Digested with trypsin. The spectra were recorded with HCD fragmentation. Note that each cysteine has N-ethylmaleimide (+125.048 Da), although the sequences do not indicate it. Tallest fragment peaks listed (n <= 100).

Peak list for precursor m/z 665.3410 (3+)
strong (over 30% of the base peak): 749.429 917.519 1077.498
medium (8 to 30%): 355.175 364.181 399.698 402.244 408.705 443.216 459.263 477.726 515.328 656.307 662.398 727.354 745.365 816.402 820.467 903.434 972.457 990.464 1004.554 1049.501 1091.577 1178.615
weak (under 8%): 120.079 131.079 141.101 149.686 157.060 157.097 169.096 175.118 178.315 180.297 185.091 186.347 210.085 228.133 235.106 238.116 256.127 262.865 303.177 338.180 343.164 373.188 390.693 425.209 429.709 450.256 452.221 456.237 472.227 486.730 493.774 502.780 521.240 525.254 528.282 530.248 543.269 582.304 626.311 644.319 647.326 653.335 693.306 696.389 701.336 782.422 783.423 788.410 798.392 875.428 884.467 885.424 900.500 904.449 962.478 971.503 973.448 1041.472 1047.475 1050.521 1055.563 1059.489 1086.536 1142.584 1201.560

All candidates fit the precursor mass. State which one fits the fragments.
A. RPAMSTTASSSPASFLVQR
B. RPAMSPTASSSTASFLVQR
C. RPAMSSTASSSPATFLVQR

A
The b and y ion matches total 24 for A, 9 for B and 7 for C.

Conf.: confident
Interpreted peaks: {"y1": 175.118, "y2": 303.177, "y3": 402.244, "y4": 515.328, "y5": 662.398, "y6": 749.429, "y7": 820.467, "y8": 917.519, "y8^2+": 459.263, "y9": 1004.554, "y9^2+": 502.780, "y10": 1091.577, "y11": 1178.615, "b4": 456.237, "b5": 543.269, "b6": 644.319, "b7": 745.365, "b7^2+": 373.188, "b8": 816.402, "b8^2+": 408.705, "b9": 903.434, "b9^2+": 452.221, "b10": 990.464, "b11": 1077.498, "y8-NH3": 900.500, "y8-H2O^2+": 450.256, "y9-H2O^2+": 493.774, "b5-H2O": 525.254, "b6-H2O": 626.311, "b7-H2O": 727.354, "b7-H2O^2+": 364.181, "b8-H2O": 798.392, "b8-H2O^2+": 399.698, "b9-H2O": 885.424, "b9-H2O^2+": 443.216, "b10-H2O": 972.457, "b10-NH3": 973.448, "b10-H2O^2+": 486.730, "b11-H2O": 1059.489, "b11-H2O^2+": 530.248, "a8": 788.410, "a10": 962.478, "a11": 1049.501, "internal PA-CO": 141.101, "internal SP-CO": 157.097, "internal PA": 169.096, "internal SP": 185.091, "internal VQ": 228.133, "internal SF": 235.106, "internal SPA-H2O": 238.116, "internal SPA": 256.127, "imm F": 120.079}